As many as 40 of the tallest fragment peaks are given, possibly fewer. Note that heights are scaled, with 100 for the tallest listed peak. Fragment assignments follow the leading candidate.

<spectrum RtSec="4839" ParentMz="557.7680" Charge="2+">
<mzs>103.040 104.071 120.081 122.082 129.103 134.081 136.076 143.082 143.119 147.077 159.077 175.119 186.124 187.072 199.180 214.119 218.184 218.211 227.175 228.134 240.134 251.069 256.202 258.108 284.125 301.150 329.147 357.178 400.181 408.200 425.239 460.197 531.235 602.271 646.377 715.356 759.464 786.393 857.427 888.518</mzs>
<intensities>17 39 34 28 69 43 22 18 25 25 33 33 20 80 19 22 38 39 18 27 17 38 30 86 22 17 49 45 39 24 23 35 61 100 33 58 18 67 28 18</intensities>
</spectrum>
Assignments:
y1 +R: 175.12
y4 +MN[Ammonia-loss]G: 460.20
y5 +A: 531.24
y6 +A: 602.27
y7 +L: 715.36
y9 +AA: 857.43
b2 +DA: 187.07
b3 +A: 258.11
b4 +A: 329.15
b5 +A: 400.18
a2: 159.08
a4: 301.15
internal AA: 143.08
internal AAA: 214.12
Candidate: DAAAALAAMN[Ammonia-loss]GR
Certainty: more likely than not
Measured neutral mass: 1113.521 Da

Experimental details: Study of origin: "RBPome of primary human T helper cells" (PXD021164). Material from Homo sapiens was analysed. Sample conditions: material: CD4+ T helper cells (TH0 culture); treatment: UV crosslinking; extract: oligo-dT RNA interactome capture eluate, RNase treated. Digestion of the proteins employed trypsin. Precursors were fragmented using HCD; instrument: Q Exactive HF.